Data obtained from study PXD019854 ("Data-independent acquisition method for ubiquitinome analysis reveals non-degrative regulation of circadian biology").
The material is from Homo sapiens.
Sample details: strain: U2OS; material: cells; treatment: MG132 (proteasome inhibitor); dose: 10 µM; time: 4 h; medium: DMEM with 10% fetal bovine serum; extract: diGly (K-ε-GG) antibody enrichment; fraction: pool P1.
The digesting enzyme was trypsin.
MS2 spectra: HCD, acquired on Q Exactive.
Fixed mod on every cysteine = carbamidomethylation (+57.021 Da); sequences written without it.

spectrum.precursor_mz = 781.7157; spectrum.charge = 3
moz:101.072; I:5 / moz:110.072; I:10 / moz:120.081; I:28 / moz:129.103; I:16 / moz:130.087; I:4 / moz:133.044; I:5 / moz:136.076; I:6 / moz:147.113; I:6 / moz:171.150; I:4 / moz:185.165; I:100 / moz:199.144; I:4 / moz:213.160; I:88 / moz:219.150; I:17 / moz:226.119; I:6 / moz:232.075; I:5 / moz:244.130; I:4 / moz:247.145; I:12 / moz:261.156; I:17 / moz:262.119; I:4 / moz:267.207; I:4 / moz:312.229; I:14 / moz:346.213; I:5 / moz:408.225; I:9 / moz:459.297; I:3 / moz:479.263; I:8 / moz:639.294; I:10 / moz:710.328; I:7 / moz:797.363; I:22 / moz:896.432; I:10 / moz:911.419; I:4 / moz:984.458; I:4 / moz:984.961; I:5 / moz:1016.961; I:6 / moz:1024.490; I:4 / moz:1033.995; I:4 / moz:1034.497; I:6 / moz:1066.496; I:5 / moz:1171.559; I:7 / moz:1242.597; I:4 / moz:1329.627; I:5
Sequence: IVVFVDM[+15.9949]GHSAFQVSACAFNK 0.99
Modifications: oxidation on M7
Monoisotopic mass: 2342.1188 Da
Mass error: +2.8 ppm
Matched intensity: 90%
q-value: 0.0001
Protein match: Heat shock protein 105 kDa (HSPH1, Q92598)
Location: 197-217
Fragment matches: Q immonium 101.07, H immonium 110.07, F immonium 120.08, y1-H2O 129.10, y1-NH3 130.09, C(cam) immonium 133.04, y1 147.11, int. VV-CO 171.15, a2 185.17, int. VV 199.14, b2 213.16, int. VF-CO 219.15, int. AC 232.08, y2-NH3 244.13, int. VF 247.15, y2 261.16, int. FN 262.12, b3 312.23, int. VVF 346.21, y3 408.23, b4 459.30, y4 479.26, y5 639.29, y6 710.33, y7 797.36, y8 896.43, y9 1024.49, y10 1171.56, y11 1242.60, y12 1329.63